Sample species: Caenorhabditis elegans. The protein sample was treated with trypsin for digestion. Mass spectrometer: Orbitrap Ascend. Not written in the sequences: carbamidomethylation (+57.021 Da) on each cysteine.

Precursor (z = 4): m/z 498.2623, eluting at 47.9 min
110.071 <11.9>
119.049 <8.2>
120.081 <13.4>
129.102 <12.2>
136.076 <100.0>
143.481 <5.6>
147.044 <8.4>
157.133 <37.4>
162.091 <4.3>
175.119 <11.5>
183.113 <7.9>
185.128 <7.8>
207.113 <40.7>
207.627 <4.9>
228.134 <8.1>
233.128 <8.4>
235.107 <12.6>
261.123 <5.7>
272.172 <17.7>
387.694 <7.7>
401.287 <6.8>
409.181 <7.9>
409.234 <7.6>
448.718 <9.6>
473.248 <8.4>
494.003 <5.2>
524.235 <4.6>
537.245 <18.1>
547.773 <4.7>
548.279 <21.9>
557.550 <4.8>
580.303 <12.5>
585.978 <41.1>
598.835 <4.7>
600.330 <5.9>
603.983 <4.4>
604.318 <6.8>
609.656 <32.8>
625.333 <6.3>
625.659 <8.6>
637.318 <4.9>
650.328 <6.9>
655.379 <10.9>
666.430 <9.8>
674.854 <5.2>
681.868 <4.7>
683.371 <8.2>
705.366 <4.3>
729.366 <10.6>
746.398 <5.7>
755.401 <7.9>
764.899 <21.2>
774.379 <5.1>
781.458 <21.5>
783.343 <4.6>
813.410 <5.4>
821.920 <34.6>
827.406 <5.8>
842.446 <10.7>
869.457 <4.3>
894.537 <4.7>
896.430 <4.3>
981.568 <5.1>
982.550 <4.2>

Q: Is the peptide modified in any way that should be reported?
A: No reportable modification.

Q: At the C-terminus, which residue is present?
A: Residue: aspartate (D).

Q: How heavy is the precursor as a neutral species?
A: In daltons, 1989.020, from (m/z − 1.00728) × 4.

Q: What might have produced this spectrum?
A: YALNYQRPPLHIDKFD
Match probability: 99%

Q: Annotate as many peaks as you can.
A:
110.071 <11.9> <immonium H>
119.049 <8.2> <?>
120.081 <13.4> <immonium F>
129.102 <12.2> <?>
136.076 <100.0> <immonium Y>
143.481 <5.6> <?>
147.044 <8.4> <?>
157.133 <37.4> <internal AL-CO>
162.091 <4.3> <?>
175.119 <11.5> <?>
183.113 <7.9> <?>
185.128 <7.8> <internal AL>
207.113 <40.7> <a2>
207.627 <4.9> <?>
228.134 <8.1> <internal LN>
233.128 <8.4> <?>
235.107 <12.6> <b2>
261.123 <5.7> <?>
272.172 <17.7> <?>
387.694 <7.7> <y6++>
401.287 <6.8> <?>
409.181 <7.9> <?>
409.234 <7.6> <?>
448.718 <9.6> <?>
473.248 <8.4> <?>
494.003 <5.2> <p-NH3++++>
524.235 <4.6> <y4>
537.245 <18.1> <?>
547.773 <4.7> <?>
548.279 <21.9> <y13+++>
557.550 <4.8> <?>
580.303 <12.5> <?>
585.978 <41.1> <y14+++>
598.835 <4.7> <?>
600.330 <5.9> <?>
603.983 <4.4> <?>
604.318 <6.8> <?>
609.656 <32.8> <y15+++>
625.333 <6.3> <?>
625.659 <8.6> <?>
637.318 <4.9> <y5>
650.328 <6.9> <?>
655.379 <10.9> <?>
666.430 <9.8> <?>
674.854 <5.2> <y11-NH3++>
681.868 <4.7> <?>
683.371 <8.2> <y11++>
705.366 <4.3> <?>
729.366 <10.6> <?>
746.398 <5.7> <?>
755.401 <7.9> <?>
764.899 <21.2> <y12++>
774.379 <5.1> <y6>
781.458 <21.5> <?>
783.343 <4.6> <?>
813.410 <5.4> <y13-NH3++>
821.920 <34.6> <y13++>
827.406 <5.8> <?>
842.446 <10.7> <?>
869.457 <4.3> <y7-H2O>
894.537 <4.7> <?>
896.430 <4.3> <?>
981.568 <5.1> <?>
982.550 <4.2> <?>

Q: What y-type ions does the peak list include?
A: y4, y5, y6, y11, y12, y13, y14 and y15.